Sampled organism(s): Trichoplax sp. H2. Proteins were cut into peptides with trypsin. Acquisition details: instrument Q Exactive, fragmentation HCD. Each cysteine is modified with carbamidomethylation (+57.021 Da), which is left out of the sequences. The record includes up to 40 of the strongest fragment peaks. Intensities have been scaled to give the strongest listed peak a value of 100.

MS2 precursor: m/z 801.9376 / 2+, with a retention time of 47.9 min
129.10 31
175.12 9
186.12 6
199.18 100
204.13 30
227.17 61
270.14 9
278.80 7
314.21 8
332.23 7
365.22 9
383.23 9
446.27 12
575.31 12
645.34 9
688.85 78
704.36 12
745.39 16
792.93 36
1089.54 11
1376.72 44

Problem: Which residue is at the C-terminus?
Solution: Residue: lysine (K).

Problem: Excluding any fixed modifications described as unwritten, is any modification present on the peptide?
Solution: No, there is none to report.

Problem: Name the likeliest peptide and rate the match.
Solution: IISSLEQKEENKGK
Est. probability: 99%

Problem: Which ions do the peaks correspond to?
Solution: [(204.13, "y2 +GK"), (332.23, "y3 +K"), (446.27, "y4 +N"), (575.31, "y5 +E"), (704.36, "y6 +E"), (1089.54, "y9 +EQK"), (645.34, "y11(2+) +SL"), (1376.72, "y12 +S"), (688.85, "y12(2+)"), (745.39, "y13(2+) +I"), (227.17, "b2 +II"), (314.21, "b3 +S"), (129.10, "y1-H2O"), (186.12, "y2-H2O"), (383.23, "b4-H2O"), (199.18, "a2"), (792.93, "prec-H2O(2+)")]

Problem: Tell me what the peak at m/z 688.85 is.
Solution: Peak m/z 688.85 -> y12(2+): the last 12 residues (SSLEQKEENKGK), charge 2+.

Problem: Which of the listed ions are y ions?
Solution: y2, y3, y4, y5, y6, y9, y11, y12 and y13.

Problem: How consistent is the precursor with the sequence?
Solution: m/z (calc) = 801.9385; error = -1.1 ppm.

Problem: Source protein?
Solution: 14-3-3 protein epsilon (TRIADDRAFT_63383, B3S6H3, Trichoplax adhaerens), residues 62 to 75.